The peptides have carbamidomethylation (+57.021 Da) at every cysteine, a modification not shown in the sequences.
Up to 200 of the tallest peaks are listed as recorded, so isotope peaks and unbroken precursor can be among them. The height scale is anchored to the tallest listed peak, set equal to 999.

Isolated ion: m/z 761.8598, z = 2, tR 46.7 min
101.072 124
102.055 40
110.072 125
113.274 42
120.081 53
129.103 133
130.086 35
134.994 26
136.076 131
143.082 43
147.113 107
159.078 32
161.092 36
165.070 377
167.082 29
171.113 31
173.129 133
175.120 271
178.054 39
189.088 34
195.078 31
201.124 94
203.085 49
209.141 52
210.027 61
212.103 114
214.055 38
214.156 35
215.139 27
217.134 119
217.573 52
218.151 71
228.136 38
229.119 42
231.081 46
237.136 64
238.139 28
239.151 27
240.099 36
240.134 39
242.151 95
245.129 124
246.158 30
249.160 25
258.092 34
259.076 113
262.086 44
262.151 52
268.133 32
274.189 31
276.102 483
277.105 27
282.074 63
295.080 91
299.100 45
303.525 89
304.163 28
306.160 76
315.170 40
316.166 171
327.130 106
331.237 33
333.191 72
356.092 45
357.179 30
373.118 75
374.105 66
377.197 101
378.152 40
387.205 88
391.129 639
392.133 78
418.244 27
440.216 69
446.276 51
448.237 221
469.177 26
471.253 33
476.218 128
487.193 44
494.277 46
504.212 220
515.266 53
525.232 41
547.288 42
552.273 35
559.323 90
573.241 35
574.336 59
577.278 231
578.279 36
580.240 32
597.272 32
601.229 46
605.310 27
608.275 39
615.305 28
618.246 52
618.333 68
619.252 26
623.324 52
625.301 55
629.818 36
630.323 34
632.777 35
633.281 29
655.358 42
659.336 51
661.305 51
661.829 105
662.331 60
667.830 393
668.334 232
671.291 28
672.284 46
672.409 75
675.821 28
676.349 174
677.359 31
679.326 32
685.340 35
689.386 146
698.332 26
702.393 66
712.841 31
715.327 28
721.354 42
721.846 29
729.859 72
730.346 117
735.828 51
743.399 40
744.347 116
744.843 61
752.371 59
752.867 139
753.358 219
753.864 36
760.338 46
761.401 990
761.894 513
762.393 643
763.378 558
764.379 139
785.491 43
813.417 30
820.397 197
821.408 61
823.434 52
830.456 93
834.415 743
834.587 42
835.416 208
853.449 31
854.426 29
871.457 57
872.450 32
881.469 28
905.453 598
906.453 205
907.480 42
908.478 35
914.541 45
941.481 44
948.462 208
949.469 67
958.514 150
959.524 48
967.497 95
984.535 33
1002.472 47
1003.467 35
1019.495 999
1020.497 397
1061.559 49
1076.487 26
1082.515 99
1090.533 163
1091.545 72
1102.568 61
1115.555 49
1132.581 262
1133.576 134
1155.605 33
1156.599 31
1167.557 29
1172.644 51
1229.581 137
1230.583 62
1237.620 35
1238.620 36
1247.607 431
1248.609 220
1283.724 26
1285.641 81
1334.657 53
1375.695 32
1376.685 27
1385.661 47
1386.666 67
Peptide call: M[Oxidation]QDLNAASVEAAMR
Probability correct: 99%
Formula: C60H103N19O23S2; Calculated monoisotopic mass: 1521.6916 Da; Precursor mass error: +8.8 ppm; Matched intensity: 41%; Backbone bonds with an ion: 11 of 13; Neutral mass: 1521.705 Da
Fragment matches: 101.072 is Imm-Q | 102.055 is Imm-E | 143.082 is internal AA | 159.078 is internal AS | 175.120 is y1 | 201.124 is internal DL-CO | 203.085 is internal AM | 212.103 is b2-CH4SO | 228.136 is internal LN | 229.119 is internal DL | 258.092 is b2-H2O | 259.076 is b2-NH3 | 276.102 is b2 | 277.105 is b2 M+1 | 306.160 is y2 | 327.130 is b3-CH4SO | 357.179 is internal QDL | 373.118 is b3-H2O | 374.105 is b3-NH3 | 377.197 is y3 | 391.129 is b3 | 392.133 is b3 M+1 | 440.216 is b4-CH4SO | 448.237 is y4 | 476.218 is a4 | 504.212 is b4 | 577.278 is y5 | 578.279 is y5 M+1 | 601.229 is b5-NH3 | 615.305 is y12-H2O++ | 676.349 is y6 | 679.326 is y13-H2O++ | 729.859 is prec-CH4SO++ | 834.415 is y8 | 835.416 is y8 M+1 | 905.453 is y9 | 906.453 is y9 M+1 | 1002.472 is y10-NH3 | 1003.467 is y10-NH3 M+1 | 1019.495 is y10 | 1020.497 is y10 M+1 | 1082.515 is b11-CH4SO | 1115.555 is y11-NH3 | 1132.581 is y11 | 1133.576 is y11 M+1 | 1247.607 is y12 | 1248.609 is y12 M+1

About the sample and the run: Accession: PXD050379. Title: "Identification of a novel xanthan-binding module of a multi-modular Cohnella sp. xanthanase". Species of origin: Cohnella sp. A xanthan-degrading Cohnella sp. isolate from spoiled food thickener was grown on LB, glucose mineral medium or xanthan mineral medium. Culture supernatant secretomes (three biological replicates per medium) were compared by label-free proteomics to find xanthan-induced enzymes, leading to the xanthanase CspXan9 and its novel CBM66 xanthan-binding module. The sample: strain: 56 VKM B-36720; genome: JAZDQE000000000; material: culture supernatant (secretome); extract: in-gel tryptic digest. The protease used was trypsin. Instrument: Q Exactive HF (fragmentation by HCD).